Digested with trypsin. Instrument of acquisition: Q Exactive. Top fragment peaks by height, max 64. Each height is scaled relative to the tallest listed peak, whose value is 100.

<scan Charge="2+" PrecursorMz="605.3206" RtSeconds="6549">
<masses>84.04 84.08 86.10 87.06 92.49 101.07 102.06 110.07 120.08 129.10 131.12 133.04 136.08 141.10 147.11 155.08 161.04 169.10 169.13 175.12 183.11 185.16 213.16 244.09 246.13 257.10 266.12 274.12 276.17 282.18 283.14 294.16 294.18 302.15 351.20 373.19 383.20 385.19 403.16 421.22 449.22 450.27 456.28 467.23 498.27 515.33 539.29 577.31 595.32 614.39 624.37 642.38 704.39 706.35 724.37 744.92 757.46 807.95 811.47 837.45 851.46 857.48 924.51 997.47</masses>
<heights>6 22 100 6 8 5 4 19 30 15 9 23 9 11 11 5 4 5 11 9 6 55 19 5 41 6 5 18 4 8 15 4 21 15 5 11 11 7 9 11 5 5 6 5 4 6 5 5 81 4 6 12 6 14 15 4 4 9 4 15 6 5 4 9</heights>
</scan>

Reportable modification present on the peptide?
Yes, this peptide has carbamidomethylation on C3.

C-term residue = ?
K = lysine.

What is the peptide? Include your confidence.
VLC(+57.02)IEPGFFK
Posterior probability: 0.99

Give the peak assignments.
84.04: E-18 immonium, 84.08: K-17 immonium, 86.10: L/I immonium, 102.06: E immonium, 120.08: F immonium, 129.10: y_1-18, 133.04: C(cam) immonium, 147.11: y_1, 155.08: internal PG, 185.16: a_2, 213.16: b_2, 246.13: internal LC(+57.02)-28, 274.12: internal LC(+57.02), 276.17: y_2-18, 294.18: y_2, 302.15: internal PGF, 373.19: b_3, 403.16: internal C(+57.02)IE, 449.22: internal PGFF, 498.27: y_4, 595.32: y_5, 706.35: y_6-18, 724.37: y_6, 837.45: y_7, 997.47: y_8

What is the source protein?
Dehydrogenase/reductase 9 (DHRS9, A0A671UUN0), residues 201 to 210.

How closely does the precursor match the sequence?
The mass error is +0.2 ppm, as the calculated m/z is 605.3205.

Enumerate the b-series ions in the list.
b2 and b3.